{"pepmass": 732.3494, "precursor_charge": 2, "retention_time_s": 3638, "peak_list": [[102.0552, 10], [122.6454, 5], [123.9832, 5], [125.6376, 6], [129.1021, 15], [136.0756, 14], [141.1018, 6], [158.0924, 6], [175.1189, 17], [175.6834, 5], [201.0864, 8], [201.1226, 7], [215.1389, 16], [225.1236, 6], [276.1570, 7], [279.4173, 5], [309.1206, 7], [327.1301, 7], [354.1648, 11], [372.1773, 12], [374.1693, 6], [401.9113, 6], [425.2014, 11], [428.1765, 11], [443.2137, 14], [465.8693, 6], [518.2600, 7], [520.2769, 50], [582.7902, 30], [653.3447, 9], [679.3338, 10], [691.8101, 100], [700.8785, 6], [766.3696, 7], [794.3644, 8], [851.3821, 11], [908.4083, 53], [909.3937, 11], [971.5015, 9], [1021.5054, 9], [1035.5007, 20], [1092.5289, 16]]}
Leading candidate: EIEAIGGN[+0.9840]TSASASR
ID confidence: almost certain
Lower-ranked matches: none
Mods: deamidation on N8 | Formula: C58H98N18O26 | Calculated mass: 1462.6900 Da | Mass error: -3.9 ppm | Share of listed intensity explained: 34% | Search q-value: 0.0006 | Neutral mass: 1462.684 Da | Stretches of unproven order: E1-E3, T9-S14
Ion assignments:
mz,ion
908.4083,y10
175.1189,y1
1092.5289,y12
215.1389,a2
443.2137,b4
372.1773,b3
851.3821,y9
354.1648,b3-H2O
425.2014,b4-H2O
102.0552,a1
679.3338,y7
794.3644,y8
158.0924,y1-NH3
225.1236,b2-H2O

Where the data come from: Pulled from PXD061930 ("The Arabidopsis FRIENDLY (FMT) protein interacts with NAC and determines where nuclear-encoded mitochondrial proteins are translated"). Organism of origin: Arabidopsis thaliana. Sample details: material: seedlings; time: 8 days growth, 6 h biotin labelling; medium: liquid medium; extract: streptavidin-purified biotinylated proteins, on-bead trypsin digest. Proteins were subjected to digestion with trypsin. The spectra were recorded on Q Exactive Plus.